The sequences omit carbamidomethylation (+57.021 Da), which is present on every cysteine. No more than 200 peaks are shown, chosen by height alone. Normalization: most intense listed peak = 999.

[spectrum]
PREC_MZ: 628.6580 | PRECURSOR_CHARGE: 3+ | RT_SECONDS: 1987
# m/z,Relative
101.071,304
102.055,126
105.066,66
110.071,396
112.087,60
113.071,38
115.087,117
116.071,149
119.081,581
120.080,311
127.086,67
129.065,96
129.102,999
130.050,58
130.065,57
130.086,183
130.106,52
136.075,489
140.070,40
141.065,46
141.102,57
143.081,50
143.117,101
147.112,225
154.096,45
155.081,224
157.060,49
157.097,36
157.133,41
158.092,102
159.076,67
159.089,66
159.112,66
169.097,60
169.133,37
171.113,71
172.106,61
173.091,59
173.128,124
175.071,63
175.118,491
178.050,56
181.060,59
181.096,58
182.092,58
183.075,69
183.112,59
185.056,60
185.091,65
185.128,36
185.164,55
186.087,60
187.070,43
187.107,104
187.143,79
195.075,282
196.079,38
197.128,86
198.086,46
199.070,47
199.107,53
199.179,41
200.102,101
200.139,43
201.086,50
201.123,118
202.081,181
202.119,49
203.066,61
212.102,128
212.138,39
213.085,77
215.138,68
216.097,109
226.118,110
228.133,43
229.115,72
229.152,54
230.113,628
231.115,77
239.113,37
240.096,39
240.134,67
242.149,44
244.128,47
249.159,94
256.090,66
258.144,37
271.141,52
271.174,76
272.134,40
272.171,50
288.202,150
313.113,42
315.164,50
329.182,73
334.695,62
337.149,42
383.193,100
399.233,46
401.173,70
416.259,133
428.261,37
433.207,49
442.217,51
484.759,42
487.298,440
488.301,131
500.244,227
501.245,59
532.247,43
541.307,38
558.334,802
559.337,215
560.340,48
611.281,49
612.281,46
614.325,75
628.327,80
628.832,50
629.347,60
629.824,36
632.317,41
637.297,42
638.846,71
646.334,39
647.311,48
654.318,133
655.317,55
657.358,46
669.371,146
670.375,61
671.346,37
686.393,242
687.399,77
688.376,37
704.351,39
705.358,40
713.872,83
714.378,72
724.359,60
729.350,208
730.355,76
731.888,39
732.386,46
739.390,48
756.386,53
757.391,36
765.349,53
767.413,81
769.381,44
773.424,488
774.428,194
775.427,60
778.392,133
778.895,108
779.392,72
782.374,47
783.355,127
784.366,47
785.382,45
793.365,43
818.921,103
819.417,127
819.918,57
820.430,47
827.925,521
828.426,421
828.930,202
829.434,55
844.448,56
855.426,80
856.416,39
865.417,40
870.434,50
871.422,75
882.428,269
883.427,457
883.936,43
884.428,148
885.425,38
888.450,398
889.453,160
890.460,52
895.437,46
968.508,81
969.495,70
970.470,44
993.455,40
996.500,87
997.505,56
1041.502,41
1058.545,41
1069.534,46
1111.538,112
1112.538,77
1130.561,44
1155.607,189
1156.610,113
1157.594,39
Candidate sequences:
  TQVERDPGLDSQAAQLR (very strong)
Molecular formula: C77H130N26O29
Calculated mass: 1882.9497 Da
Mass error: +1.3 ppm
Intensity explained: 55%
From protein: Envoplakin (EVPL, Q92817)
Taxon: Homo sapiens
Order not fixed by the main ion series: T1-Q2, P7-G8
Identified fragments: y5 558.334; b2 230.113; y15²⁺ 827.925; y1 175.118; y7 773.424; b8 883.427; y4 487.298; y15²⁺ M+1 828.426; y8 888.450; Q immonium 101.071; y6 686.393; int(VERD) 500.244; int(PG) 155.081; y5 M+1 559.337; b6 729.350; y15²⁺ M+2 828.930; y7 M+1 774.428; y11 1155.607; y8 M+1 889.453; y2 288.202; b8 M+1 884.428; y6-NH3 669.371; y3 416.259; y14²⁺ 778.392; y4 M+1 488.301; b2-H2O 212.102; y15-NH3²⁺ 819.417; E immonium 102.055; int(AA-CO) 115.087; y11 M+1 1156.610; b10 1111.538; int(SQ) 216.097; y14²⁺ M+1 778.895; y15-H2O²⁺ 818.921; y1-NH3 158.092; int(QA) 200.102; int(GL-CO) 143.117; int(DPGL) 383.193; b9 996.500; y13²⁺ 713.872; a9 968.508; b16²⁺ 855.426; y6 M+1 687.399; b2 M+1 231.115; b2-NH3 213.085; b10 M+1 1112.538; b6 M+1 730.355; y2-NH3 271.174; y8-NH3 871.422; b5 614.325; b3 329.182; y13²⁺ M+1 714.378; y14²⁺ M+2 779.392; int(GL) 171.113; int(PG-CO) 127.086; int(DS-CO) 175.071; int(DS) 203.066; int(QA-CO) 172.106; y6-NH3 M+1 670.375; int(DS-H2O) 185.056; R-NH3 immonium 112.087; y7 M+2 775.427; int(VERD) M+1 501.245; y15-NH3²⁺ M+1 819.918; b9 M+1 997.505; y15²⁺ M+3 829.434; y8 M+2 890.460; int(QAA) 271.141; b8²⁺ 442.217; y8-H2O 870.434; int(AA) 143.081; b8-H2O²⁺ 433.207; a2 202.119; y5 M+2 560.340; int(SQ-H2O) 198.086; y3-NH3 399.233; y14-H2O²⁺ 769.381; int(QL) 242.149; int(QV) 228.133; int(QV-CO) 200.139; b8-H2O 865.417; int(RD) 272.134; y13-NH3²⁺ 705.358; b8 M+2 885.425; y5-NH3 541.307

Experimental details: Sample source (organism): Homo sapiens. Sample conditions: material: peripheral blood mononuclear cells; treatment: inflammatory stimulation plus dexamethasone; extract: cytoplasmic proteins. Peptides were fragmented with HCD.